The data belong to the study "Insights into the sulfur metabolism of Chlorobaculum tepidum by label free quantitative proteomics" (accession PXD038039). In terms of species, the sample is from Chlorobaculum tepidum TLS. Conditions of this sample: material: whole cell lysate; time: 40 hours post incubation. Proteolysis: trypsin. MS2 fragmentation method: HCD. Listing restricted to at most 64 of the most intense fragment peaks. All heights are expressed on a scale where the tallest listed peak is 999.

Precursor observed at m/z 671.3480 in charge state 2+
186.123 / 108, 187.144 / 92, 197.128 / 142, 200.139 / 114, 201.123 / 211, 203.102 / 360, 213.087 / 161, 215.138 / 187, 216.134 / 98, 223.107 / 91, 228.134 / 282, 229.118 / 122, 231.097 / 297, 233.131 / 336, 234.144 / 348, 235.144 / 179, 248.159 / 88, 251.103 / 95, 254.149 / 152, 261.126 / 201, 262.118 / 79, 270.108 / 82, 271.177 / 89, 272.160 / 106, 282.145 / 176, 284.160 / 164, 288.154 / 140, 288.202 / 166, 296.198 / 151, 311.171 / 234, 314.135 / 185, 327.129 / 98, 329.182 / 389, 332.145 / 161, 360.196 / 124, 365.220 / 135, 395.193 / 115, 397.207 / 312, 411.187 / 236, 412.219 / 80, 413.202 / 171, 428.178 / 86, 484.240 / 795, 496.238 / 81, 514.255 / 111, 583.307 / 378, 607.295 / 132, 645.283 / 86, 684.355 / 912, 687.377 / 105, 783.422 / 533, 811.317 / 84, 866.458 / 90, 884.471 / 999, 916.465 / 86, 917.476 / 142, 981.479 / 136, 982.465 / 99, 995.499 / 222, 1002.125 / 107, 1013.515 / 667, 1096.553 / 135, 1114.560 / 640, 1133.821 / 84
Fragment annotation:
y2 +SK	234.144
y3 +Y	397.207
y4 +S	484.240
y5 +V	583.307
y6 +T	684.355
y7 +V	783.422
y8 +T	884.471
y9 +E	1013.515
y10 +T	1114.560
b3 +GGI	228.134
b4 +T	329.182
y2-18	216.134
y8-18	866.458
y9-18	995.499
y10-18	1096.553
b4-18	311.171
a3	200.139
int(IT-28)	187.144
int(IT-18)	197.128
int(TV)	201.123
int(TE-28)	203.102
int(TE-18)	213.087
int(IT)	215.138
int(SY-28)	223.107
int(TE)	231.097
int(SY)	251.103
int(GIT-18)	254.149
int(GIT)	272.160
int(TVS)	288.154
int(TET-18)	314.135
int(TET)	332.145
Sequence: GGITETVTVSYSK [0.99]
PTMs: none | Calculated mass: 1340.6824 Da | Intensity explained: 69% | Backbone bonds with an ion: 9 of 12 | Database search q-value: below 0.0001 | Protein match: NADPH-dependent 7-cyano-7-deazaguanine reductase (queF, Q9F719) | Protein positions: 102-114 | Order taken from the database: G1-I3, S12-K13